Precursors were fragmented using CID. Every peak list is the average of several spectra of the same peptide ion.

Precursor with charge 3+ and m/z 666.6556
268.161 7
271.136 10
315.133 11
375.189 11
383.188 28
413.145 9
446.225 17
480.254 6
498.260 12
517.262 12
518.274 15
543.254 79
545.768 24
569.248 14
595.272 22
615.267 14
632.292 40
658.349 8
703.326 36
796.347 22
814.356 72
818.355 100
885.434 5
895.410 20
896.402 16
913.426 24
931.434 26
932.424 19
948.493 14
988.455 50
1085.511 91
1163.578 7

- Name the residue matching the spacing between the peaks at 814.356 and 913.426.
  The observed gap, 99.070, agrees with the residue mass of valine (V), 99.068.

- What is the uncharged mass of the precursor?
  1996.945 Da, the result of (m/z minus 1.00728) times 3.

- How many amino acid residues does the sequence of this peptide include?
  It contains 20 residues.

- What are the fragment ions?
  internal PGL	268.161
b3	271.136
y3	375.189
internal PGLD	383.188
y4	446.225
b5-H2O	480.254
b5	498.260
y5	517.262
y11^2	543.254
internal PGLDAD	569.248
b6-NH3	595.272
y6-NH3	615.267
y6	632.292
y7	703.326
b8-H2O	796.347
b8	814.356
y8	818.355
a9	885.434
b9-H2O	895.410
b9-NH3	896.402
b9	913.426
y9	931.434
y9 iso1	932.424
y10	988.455
y11	1085.511

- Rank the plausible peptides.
  QAAINNSDVPGLDADAAAER (99%)